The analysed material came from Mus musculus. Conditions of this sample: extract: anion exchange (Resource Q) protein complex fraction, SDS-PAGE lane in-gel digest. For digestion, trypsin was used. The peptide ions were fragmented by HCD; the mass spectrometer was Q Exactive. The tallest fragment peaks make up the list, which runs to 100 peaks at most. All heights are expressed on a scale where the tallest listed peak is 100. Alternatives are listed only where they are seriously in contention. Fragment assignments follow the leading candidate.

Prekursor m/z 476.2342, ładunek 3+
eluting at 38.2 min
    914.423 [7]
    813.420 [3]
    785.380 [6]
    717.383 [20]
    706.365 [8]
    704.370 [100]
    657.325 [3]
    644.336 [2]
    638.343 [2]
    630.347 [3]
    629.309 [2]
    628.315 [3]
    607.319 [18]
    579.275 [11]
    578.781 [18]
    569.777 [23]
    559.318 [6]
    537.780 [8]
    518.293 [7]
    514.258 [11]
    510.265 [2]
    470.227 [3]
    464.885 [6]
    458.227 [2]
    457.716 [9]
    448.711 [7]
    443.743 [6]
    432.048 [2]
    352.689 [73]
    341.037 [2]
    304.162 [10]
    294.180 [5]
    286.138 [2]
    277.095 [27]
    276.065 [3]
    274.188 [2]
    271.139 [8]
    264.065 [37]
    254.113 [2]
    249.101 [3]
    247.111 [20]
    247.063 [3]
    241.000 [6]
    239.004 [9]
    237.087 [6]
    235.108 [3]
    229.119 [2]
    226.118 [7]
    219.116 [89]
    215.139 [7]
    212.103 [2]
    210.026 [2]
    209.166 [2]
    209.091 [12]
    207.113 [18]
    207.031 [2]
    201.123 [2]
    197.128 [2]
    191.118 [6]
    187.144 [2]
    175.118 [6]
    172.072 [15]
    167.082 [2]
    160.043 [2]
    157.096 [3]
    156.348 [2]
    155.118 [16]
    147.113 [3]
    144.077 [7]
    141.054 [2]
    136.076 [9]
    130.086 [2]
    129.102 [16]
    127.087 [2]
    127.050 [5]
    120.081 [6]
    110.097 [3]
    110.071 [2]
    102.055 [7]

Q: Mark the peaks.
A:
102.055	immonium E
120.081	immonium F
129.102	y1-H2O
130.086	y1-NH3
144.077	a2
147.113	y1
172.072	b2
254.113	b3-NH3
271.139	b3
294.180	y2
448.711	y7-H2O++
457.716	y7++
470.227	precursor-H2O+++
514.258	y8++
569.777	y9-H2O++
578.781	y9++
628.315	y10++
638.343	y5
785.380	y6
914.423	y7

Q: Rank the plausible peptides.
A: NGVEIEM[Oxidation]SEKFK
Est. probability: 99%
Next best: none close

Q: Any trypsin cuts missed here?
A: The peptide has 1, after K10.

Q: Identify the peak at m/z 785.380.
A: At m/z 785.380: y6, corresponding to the last 6 residues (MSEKFK), charge 1+.